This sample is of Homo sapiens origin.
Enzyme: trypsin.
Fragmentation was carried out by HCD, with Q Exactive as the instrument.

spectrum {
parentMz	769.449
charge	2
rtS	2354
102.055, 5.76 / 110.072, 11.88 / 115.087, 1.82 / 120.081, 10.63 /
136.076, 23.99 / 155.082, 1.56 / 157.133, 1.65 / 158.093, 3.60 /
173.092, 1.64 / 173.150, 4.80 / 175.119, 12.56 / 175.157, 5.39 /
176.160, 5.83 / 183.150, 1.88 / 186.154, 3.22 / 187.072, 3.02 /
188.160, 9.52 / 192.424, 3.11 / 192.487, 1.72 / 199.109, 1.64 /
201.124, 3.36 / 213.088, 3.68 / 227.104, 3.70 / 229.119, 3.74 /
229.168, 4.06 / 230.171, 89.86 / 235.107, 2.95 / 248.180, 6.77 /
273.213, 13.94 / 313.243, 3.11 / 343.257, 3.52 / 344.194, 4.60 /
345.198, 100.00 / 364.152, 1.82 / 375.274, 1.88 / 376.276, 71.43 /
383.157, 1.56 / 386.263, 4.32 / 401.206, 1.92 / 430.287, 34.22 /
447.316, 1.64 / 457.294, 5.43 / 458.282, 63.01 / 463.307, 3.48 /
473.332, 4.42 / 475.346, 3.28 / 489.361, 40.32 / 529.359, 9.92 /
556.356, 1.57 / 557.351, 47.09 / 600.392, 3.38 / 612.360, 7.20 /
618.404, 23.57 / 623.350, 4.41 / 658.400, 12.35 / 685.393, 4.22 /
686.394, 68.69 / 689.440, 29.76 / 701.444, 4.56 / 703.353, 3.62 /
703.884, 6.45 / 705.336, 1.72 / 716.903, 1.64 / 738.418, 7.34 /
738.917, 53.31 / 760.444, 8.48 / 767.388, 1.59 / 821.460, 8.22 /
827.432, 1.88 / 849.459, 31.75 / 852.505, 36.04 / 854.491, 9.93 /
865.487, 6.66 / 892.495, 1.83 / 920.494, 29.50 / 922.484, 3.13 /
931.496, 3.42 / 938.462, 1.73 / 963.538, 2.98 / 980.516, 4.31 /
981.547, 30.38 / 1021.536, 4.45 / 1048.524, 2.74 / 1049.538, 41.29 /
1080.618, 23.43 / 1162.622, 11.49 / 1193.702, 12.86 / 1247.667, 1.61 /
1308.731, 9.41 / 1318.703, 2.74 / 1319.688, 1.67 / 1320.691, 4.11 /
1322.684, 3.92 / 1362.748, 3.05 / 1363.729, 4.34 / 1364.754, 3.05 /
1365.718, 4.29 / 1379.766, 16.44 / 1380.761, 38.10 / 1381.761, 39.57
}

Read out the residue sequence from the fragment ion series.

The precursor m/z of 769.449 at charge 2+ translates to a neutral mass of 1536.883 Da.

In the y series, reading runs from the C-terminus and begins at water plus a proton (19.018):
y1 376.276: +357.258 = K(+229.16)
y2 489.361: +113.085 = L/I
y3 618.404: +129.043 = E
y4 689.440: +71.036 = A
y5 852.505: +163.065 = Y
y6 981.547: +129.042 = E
y7 1080.618: +99.071 = V
y8 1193.702: +113.084 = L/I
Going from the last y ion to the whole peptide (MH+): 344.19 = D with the terminal +229.16

Reading from the N-terminal end, the b series starts at a proton (1.007):
b1 345.198: +344.191 = D with the terminal +229.16
b2 458.282: +113.084 = L/I
b3 557.351: +99.069 = V
b4 686.394: +129.043 = E
b5 849.459: +163.065 = Y
b6 920.494: +71.035 = A
b7 1049.538: +129.044 = E
b8 1162.622: +113.084 = L/I
Interval from the last b ion to the full peptide (MH+ less H2O): 357.26 = K(+229.16)

The peptide comes out as [TMT6plex]-DIVEYAELK[TMT6plex], calculated mass 1536.881 Da. The mass differences alone cannot distinguish L from I.

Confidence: secure
Annotation:
ion	m/z
y1 +K[TMT6plex]	376.276
y2 +L	489.361
y3 +E	618.404
y4 +A	689.440
y5 +Y	852.505
y6 +E	981.547
y7 +V	1080.618
y8 +I	1193.702
b1 +[TMT6plex]-D	345.198
b2 +I	458.282
b3 +V	557.351
b4 +E	686.394
b5 +Y	849.459
b6 +A	920.494
b7 +E	1049.538
b8 +L	1162.622
y3-H2O	600.392
y6-H2O	963.538
a2	430.287
a3	529.359
a4	658.400
a5	821.460
a6	892.495
a7	1021.536
p-H2O^2+	760.444
int. VE-CO	201.124
int. VE	229.119
int. YA	235.107
int. EYA	364.152
immonium E	102.055
immonium Y	136.076
tag ion	230.171